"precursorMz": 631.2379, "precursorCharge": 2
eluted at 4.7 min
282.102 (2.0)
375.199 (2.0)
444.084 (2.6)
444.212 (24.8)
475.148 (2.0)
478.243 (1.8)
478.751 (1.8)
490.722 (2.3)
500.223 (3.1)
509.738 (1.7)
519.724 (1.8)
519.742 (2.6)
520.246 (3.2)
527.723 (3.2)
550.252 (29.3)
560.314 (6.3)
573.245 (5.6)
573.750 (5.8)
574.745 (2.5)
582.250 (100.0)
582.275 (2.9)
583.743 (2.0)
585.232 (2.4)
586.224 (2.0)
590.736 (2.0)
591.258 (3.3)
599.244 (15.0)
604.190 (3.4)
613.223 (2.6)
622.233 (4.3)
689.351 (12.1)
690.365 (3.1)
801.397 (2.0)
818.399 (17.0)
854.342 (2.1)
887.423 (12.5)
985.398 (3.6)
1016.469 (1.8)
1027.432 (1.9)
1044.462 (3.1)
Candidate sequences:
- M(+15.99)ES(+79.97)EEGKEAR	0.99
PTMs: oxidation on M1 and phosphorylation on S3
Elemental formula: C45H77N14O24PS
Calculated mass: 1260.4693 Da
Cleavages seen: 5 of 9
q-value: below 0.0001
Source protein: Protein PML (PML, P29590)
Peak assignments: 375.199 y_3, 444.084 b_3, 444.212 y_8-H3PO4^2+, 475.148 b_4-H3PO4, 560.314 y_5, 582.250 prec-H3PO4^2+, 599.244 prec-CH4SO^2+, 604.190 b_5-H3PO4, 622.233 prec-H2O^2+, 689.351 y_6, 818.399 y_7, 887.423 y_8-H3PO4, 985.398 y_8, 1016.469 y_9-H3PO4

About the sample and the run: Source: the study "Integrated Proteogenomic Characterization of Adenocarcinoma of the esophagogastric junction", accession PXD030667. The sample was taken from Homo sapiens. Digestion of the proteins employed trypsin. Measured on autoflex.